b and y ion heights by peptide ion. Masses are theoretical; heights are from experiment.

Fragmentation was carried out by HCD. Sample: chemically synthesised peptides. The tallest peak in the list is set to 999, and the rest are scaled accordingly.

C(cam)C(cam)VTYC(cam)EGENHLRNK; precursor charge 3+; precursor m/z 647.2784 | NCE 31
    mz=147.113 int=50 annotation=y1
    mz=261.156 int=23 annotation=y2
    mz=321.069 int=491 annotation=b2
    mz=391.225 int=17 annotation=y6(2+)
    mz=417.257 int=86 annotation=y3
    mz=420.137 int=184 annotation=b3
    mz=484.257 int=100 annotation=y8(2+)
    mz=521.185 int=44 annotation=b4
    mz=530.341 int=71 annotation=y4
    mz=548.778 int=66 annotation=y9(2+)
    mz=628.794 int=282 annotation=y10(2+)
    mz=667.400 int=67 annotation=y5
    mz=684.248 int=12 annotation=b5
    mz=710.325 int=429 annotation=y11(2+)
    mz=760.849 int=999 annotation=y12(2+)
    mz=781.443 int=86 annotation=y6
    mz=810.383 int=790 annotation=y13(2+)
    mz=890.399 int=190 annotation=y14(2+)
    mz=967.507 int=77 annotation=y8
    mz=1096.549 int=64 annotation=y9
    mz=1256.580 int=56 annotation=y10

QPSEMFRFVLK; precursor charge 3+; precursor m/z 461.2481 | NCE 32
    mz=147.113 int=993 annotation=y1
    mz=260.197 int=381 annotation=y2
    mz=331.721 int=89 annotation=y5(2+)
    mz=359.265 int=44 annotation=y3
    mz=405.255 int=236 annotation=y6(2+)
    mz=470.775 int=619 annotation=y7(2+)
    mz=506.334 int=66 annotation=y4
    mz=512.239 int=9 annotation=b8(2+)
    mz=535.297 int=258 annotation=y8(2+)
    mz=561.774 int=42 annotation=b9(2+)
    mz=578.813 int=999 annotation=y9(2+)
    mz=618.316 int=271 annotation=b10(2+)
    mz=627.339 int=91 annotation=y10(2+)
    mz=662.435 int=45 annotation=y5
    mz=809.503 int=120 annotation=y6
    mz=940.544 int=110 annotation=y7
    mz=1069.586 int=19 annotation=y8
    mz=1156.618 int=24 annotation=y9

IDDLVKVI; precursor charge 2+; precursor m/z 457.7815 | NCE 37
    mz=132.102 int=93 annotation=y1
    mz=229.118 int=394 annotation=b2
    mz=231.170 int=59 annotation=y2
    mz=344.145 int=999 annotation=b3
    mz=359.265 int=294 annotation=y3
    mz=457.229 int=36 annotation=b4
    mz=458.334 int=44 annotation=y4
    mz=686.445 int=14 annotation=y6
    mz=783.461 int=15 annotation=b7
    mz=801.472 int=28 annotation=y7

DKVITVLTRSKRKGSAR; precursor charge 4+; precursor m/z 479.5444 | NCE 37
    mz=175.119 int=326 annotation=y1
    mz=244.129 int=110 annotation=b2
    mz=333.188 int=18 annotation=y3
    mz=343.198 int=79 annotation=b3
    mz=390.210 int=18 annotation=y4
    mz=420.593 int=22 annotation=y11(3+)
    mz=453.616 int=37 annotation=y12(3+)
    mz=487.299 int=262 annotation=y13(3+)
    mz=518.305 int=51 annotation=y5
    mz=524.993 int=999 annotation=y14(3+)
    mz=528.330 int=23 annotation=b14(3+)
    mz=558.016 int=999 annotation=y15(3+)
    mz=630.386 int=27 annotation=y11(2+)

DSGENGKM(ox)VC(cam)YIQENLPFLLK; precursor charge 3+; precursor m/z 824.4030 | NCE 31
    mz=147.113 int=184 annotation=y1
    mz=203.066 int=93 annotation=b2
    mz=260.088 int=29 annotation=b3
    mz=260.197 int=229 annotation=y2
    mz=309.205 int=24 annotation=y5(2+)
    mz=373.281 int=149 annotation=y3
    mz=389.130 int=100 annotation=b4
    mz=418.166 int=90 annotation=b8(2+)
    mz=467.700 int=80 annotation=b9(2+)
    mz=503.173 int=46 annotation=b5
    mz=520.349 int=51 annotation=y4
    mz=547.716 int=165 annotation=b10(2+)
    mz=551.319 int=30 annotation=y9(2+)
    mz=560.195 int=24 annotation=b6
    mz=617.402 int=999 annotation=y5
    mz=629.247 int=98 annotation=b11(2+)
    mz=688.290 int=79 annotation=b7
    mz=730.486 int=138 annotation=y6
    mz=814.340 int=38 annotation=b14(2+)
    mz=835.325 int=160 annotation=b8
    mz=844.529 int=328 annotation=y7
    mz=871.361 int=27 annotation=b15(2+)
    mz=927.904 int=38 annotation=b16(2+)
    mz=934.393 int=283 annotation=b9
    mz=973.572 int=462 annotation=y8
    mz=1094.424 int=188 annotation=b10
    mz=1101.630 int=619 annotation=y9
    mz=1214.714 int=168 annotation=y10
    mz=1257.487 int=192 annotation=b11
    mz=1370.572 int=112 annotation=b12
    mz=1377.778 int=58 annotation=y11
    mz=1537.808 int=29 annotation=y12